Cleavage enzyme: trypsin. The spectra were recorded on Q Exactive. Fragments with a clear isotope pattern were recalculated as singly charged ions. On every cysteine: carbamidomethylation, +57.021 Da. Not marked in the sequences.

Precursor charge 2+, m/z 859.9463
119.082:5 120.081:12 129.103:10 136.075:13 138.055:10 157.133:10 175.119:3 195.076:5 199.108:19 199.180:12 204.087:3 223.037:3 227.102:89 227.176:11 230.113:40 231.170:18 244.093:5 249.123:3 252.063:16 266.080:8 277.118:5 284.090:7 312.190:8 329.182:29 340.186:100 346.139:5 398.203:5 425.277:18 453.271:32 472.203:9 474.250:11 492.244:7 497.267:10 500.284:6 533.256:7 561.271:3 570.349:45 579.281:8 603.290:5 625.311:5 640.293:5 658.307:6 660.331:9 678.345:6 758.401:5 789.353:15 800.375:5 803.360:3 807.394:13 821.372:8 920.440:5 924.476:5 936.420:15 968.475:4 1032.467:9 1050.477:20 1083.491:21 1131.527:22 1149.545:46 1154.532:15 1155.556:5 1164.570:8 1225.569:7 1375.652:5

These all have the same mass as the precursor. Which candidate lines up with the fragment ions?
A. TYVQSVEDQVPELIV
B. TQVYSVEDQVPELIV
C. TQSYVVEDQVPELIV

Answer: B

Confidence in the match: confident
Peak assignments:
136.075: Y immonium
230.113: b2
231.170: y2
329.182: b3
340.186: PEL internal
453.271: PELI internal
472.203: VEDQ internal
492.244: b4
561.271: b5-H2O
570.349: y5
579.281: b5
660.331: b6-H2O
678.345: b6
807.394: b7
1032.467: b9-H2O
1050.477: b9
1131.527: b10-H2O
1149.545: b10
1375.652: b12